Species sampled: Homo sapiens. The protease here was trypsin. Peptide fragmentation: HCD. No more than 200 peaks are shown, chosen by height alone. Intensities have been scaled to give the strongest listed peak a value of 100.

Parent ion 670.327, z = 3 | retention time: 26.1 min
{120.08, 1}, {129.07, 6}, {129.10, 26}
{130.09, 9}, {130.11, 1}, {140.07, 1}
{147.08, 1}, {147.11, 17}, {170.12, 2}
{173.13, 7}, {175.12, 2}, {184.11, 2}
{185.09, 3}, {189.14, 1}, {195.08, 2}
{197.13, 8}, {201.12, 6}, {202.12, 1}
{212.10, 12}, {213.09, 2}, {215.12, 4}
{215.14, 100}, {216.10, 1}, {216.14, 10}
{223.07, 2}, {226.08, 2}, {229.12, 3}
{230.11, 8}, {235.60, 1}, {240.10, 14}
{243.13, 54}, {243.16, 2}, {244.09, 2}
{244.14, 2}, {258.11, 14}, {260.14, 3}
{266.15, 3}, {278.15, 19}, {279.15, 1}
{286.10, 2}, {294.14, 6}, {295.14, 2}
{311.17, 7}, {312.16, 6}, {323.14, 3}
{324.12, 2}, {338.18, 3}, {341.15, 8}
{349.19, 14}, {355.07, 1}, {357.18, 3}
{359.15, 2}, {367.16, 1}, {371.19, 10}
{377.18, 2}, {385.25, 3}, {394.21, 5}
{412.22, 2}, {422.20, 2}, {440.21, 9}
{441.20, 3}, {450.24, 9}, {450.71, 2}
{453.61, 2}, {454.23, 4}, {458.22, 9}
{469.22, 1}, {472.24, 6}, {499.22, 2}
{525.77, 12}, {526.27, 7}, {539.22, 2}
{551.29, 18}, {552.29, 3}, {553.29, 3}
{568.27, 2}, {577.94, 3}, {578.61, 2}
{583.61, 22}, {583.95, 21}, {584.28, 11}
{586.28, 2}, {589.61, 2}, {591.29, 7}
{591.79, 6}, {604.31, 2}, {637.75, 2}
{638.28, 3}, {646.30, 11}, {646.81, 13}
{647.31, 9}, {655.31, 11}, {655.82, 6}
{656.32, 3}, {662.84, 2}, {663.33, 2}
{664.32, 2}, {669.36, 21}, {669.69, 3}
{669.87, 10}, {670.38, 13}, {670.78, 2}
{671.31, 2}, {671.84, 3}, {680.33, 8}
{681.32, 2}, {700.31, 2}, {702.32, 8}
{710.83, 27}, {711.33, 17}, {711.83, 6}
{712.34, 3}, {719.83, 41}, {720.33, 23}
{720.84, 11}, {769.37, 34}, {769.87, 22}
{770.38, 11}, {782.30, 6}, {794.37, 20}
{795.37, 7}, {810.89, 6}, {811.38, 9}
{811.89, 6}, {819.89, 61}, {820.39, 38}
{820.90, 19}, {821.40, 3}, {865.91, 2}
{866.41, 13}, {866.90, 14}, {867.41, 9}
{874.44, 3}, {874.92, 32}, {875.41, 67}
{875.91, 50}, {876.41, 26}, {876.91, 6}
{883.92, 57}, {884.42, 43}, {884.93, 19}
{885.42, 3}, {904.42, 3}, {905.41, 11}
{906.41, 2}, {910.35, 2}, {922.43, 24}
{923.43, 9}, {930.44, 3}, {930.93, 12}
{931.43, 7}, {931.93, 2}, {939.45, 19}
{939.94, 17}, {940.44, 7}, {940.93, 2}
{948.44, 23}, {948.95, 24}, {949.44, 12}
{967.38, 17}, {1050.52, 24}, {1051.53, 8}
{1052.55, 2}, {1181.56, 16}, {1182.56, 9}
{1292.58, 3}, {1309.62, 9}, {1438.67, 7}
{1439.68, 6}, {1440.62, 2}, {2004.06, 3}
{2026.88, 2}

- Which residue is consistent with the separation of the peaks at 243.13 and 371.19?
  Gap 128.06: glutamine (Q), residue mass 128.06.

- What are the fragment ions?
  147.11 = y1; 278.15 = y2; 349.19 = y3; 450.24 = y4; 551.29 = y5; 680.33 = y6; 794.37 = y7; 922.43 = y8; 1050.52 = y9; 525.77 = y9 2+; 1181.56 = y10; 591.29 = y10 2+; 1309.62 = y11; 655.31 = y11 2+; 1438.67 = y12; 719.83 = y12 2+; 769.37 = y13 2+; 819.89 = y14 2+; 883.92 = y15 2+; 948.44 = y16 2+; 243.13 = b2; 371.19 = b3; 472.24 = b4; 866.41 = b15 2+; 129.10 = y1-H2O; 130.09 = y1-NH3; 260.14 = y2-H2O; 904.42 = y8-H2O; 905.41 = y8-NH3; 1292.58 = y11-NH3; 646.30 = y11-H2O 2+; 646.81 = y11-NH3 2+; 710.83 = y12-H2O 2+; 810.89 = y14-H2O 2+; 874.92 = y15-H2O 2+; 875.41 = y15-NH3 2+; 939.45 = y16-H2O 2+; 454.23 = b4-H2O; 553.29 = b5-H2O; 811.38 = b7-NH3; 215.14 = a2; 664.32 = p-H2O 3+; 173.13 = internal TV-CO; 201.12 = internal TV; 202.12 = internal QT-CO; 212.10 = internal QT-H2O; 216.10 = internal NE-CO; 226.08 = internal NE-H2O; 229.12 = internal VE; 230.11 = internal QT; 240.10 = internal EQ-H2O; 244.09 = internal NE; 258.11 = internal EQ; 341.15 = internal EQT-H2O; 357.18 = internal VEQ; 359.15 = internal EQT; 458.22 = internal EQTV; 130.11 = y1-H2O isotope; 216.14 = a2 isotope; 244.14 = b2 isotope; 279.15 = y2 isotope; 526.27 = y9 2+ isotope; 552.29 = y5 isotope; 591.79 = y10 2+ isotope; 647.31 = y11-NH3 2+ isotope; 655.82 = y11 2+ isotope; 656.32 = y11 2+ 2nd isotope; 711.33 = y12-H2O 2+ isotope; 711.83 = y12-H2O 2+ 2nd isotope; 712.34 = y12-H2O 2+ 3rd isotope; 720.33 = y12 2+ isotope; 720.84 = y12 2+ 2nd isotope; 769.87 = y13 2+ isotope; 770.38 = y13 2+ 2nd isotope; 795.37 = y7 isotope; 820.39 = y14 2+ isotope; 820.90 = y14 2+ 2nd isotope; 821.40 = y14 2+ 3rd isotope; 866.90 = b15 2+ isotope; 867.41 = b15 2+ 2nd isotope; 875.91 = y15-NH3 2+ isotope; 876.41 = y15-NH3 2+ 2nd isotope; 876.91 = y15-NH3 2+ 3rd isotope; 884.42 = y15 2+ isotope; 884.93 = y15 2+ 2nd isotope; 906.41 = y8-NH3 isotope; 923.43 = y8 isotope; 939.94 = y16-H2O 2+ isotope; 940.44 = y16-H2O 2+ 2nd isotope; 948.95 = y16 2+ isotope; 949.44 = y16 2+ 2nd isotope; 1051.53 = y9 isotope; 1182.56 = y10 isotope; 1439.68 = y12 isotope

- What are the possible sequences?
  LEQTVEQMKQNETTAMK, very strong, 99%